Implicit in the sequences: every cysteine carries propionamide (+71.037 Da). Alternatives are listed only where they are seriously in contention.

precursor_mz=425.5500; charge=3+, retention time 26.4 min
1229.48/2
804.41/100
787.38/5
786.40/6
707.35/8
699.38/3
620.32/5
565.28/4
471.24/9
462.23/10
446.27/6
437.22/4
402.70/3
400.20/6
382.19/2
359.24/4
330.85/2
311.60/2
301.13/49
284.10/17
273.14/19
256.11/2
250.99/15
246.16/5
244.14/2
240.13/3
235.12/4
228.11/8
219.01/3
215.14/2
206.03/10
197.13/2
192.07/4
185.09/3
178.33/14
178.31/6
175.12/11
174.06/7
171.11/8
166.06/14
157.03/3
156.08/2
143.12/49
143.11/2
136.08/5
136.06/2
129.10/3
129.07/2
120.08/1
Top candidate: AVYHPSCSLAR
How sure: almost certain
Runners-up: none
Modifications: only the fixed ones
Theoretical neutral mass: 1273.6237 Da
Precursor mass error: +3.5 ppm
Share of listed intensity explained: 68%
Cleavages seen: 8 of 10
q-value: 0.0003
Observed mass: 1273.628 Da
Order not fixed by the main ion series: A1-V2, Y3-H4
Peak annotations: 804.41 [y7], 301.13 [int YH], 143.12 [a2], 273.14 [int YH-CO], 175.12 [y1], 462.23 [y8-H2O++], 471.24 [b4], 171.11 [b2], 707.35 [y6], 446.27 [y4], 400.20 [int VYH], 786.40 [y7-H2O], 787.38 [y7-NH3], 136.08 [immonium Y], 620.32 [y5], 246.16 [y2], 359.24 [y3], 235.12 [int HP], 185.09 [int PS]

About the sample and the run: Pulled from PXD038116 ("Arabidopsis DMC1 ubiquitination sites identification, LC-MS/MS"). In vitro ubiquitinated recombinant DMC1 reduced with DTT, alkylated with acrylamide, FASP trypsin digestion; nanoLC (EASY-nLC 1200, C18) on Orbitrap Fusion Lumos, data-dependent HCD MS/MS. Proteolysis: trypsin. MS/MS acquired on Orbitrap Fusion Lumos.